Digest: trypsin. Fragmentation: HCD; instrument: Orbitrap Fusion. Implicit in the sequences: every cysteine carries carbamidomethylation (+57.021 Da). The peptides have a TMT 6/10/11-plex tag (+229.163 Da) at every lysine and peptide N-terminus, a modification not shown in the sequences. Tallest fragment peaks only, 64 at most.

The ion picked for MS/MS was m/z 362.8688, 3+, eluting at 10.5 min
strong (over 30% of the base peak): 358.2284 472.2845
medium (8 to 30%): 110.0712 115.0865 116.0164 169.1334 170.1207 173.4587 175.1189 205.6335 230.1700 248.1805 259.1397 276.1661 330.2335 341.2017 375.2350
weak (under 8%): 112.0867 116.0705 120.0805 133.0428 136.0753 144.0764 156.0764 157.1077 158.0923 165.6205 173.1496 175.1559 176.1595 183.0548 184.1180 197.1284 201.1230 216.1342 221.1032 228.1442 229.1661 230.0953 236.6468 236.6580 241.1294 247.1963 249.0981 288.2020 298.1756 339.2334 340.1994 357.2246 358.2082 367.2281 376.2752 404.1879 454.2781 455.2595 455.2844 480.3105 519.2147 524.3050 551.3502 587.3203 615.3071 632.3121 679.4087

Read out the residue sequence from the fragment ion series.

The precursor is at m/z 362.8688, its charge is 3+, and its neutral mass is 1085.585 Da.

y ladder from the C-terminus, baseline water + proton = 19.018:
y1 175.1189: +156.1011 = R
y2 276.1661: +101.0472 = T
y3 375.2350: +99.0689 = V
y4 472.2845: +97.0495 = P
y5 632.3121: +160.0276 = C(+57.02)
The gap from the last y ion to the whole peptide (MH+) is 454.28, which corresponds to a mass that would fit P + Q, after taking off the terminal +229.16

b series | from N-terminus | start H+ (1.007):
b1 358.2284: +357.2211 = Q with the terminal +229.16
b2 455.2844: +97.0560 = P
b3 615.3071: +160.0227 = C(+57.02)

The peptide in the match is QPCPVTR, at 1085.585 Da by calculation.

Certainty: almost certain
Peak assignments: {"y1": 175.1189, "y2": 276.1661, "y3": 375.2350, "y4": 472.2845, "y4++": 236.6468, "y5": 632.3121, "b1": 358.2284, "b2": 455.2844, "b3": 615.3071, "y1-H2O": 157.1077, "y1-NH3": 158.0923, "y2-NH3": 259.1397, "y3-H2O": 357.2246, "y3-NH3": 358.2082, "y4-H2O": 454.2781, "y4-NH3": 455.2595, "a1": 330.2335, "a3": 587.3203, "int(PV-CO)": 169.1334, "int(PV)": 197.1284, "int(VT)": 201.1230, "int(PVT)": 298.1756, "Imm-R-NH3": 112.0867, "Imm-C(cam)": 133.0428, "intact tag": 230.1700}